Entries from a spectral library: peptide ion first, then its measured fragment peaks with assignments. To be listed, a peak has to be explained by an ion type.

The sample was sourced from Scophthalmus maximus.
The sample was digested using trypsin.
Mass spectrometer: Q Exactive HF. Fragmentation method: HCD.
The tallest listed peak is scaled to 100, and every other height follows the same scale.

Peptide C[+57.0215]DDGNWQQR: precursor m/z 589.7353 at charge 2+
133.043 79 [a1];
175.119 50 [y1];
248.070 14 [a2];
257.125 10 [int(QQ)];
276.065 48 [b2];
286.153 12 [y2-17];
303.177 42 [y2];
391.092 30 [b3];
414.210 15 [y3-17];
431.236 53 [y3];
600.292 11 [y4-17];
617.317 62 [y4];
731.209 11 [b6-17];
731.361 25 [y5];
788.379 73 [y6];
886.378 13 [y7-17];
903.406 100 [y7];
1018.437 44 [y8]
Match probability: 99%

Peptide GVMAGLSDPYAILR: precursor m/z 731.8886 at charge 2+
129.102 47 [a2];
136.076 34 [imm. Y];
157.097 19 [b2];
175.119 35 [y1];
242.150 19 [int(AGL)];
260.106 17 [int(MAG)];
288.137 44 [b3];
288.204 15 [y2];
359.174 8 [b4];
416.199 11 [b5];
847.467 33 [y7];
934.499 83 [y8];
1047.588 30 [y9];
1104.608 100 [y10];
1175.642 49 [y11];
1306.681 14 [y12]
Match probability: 99%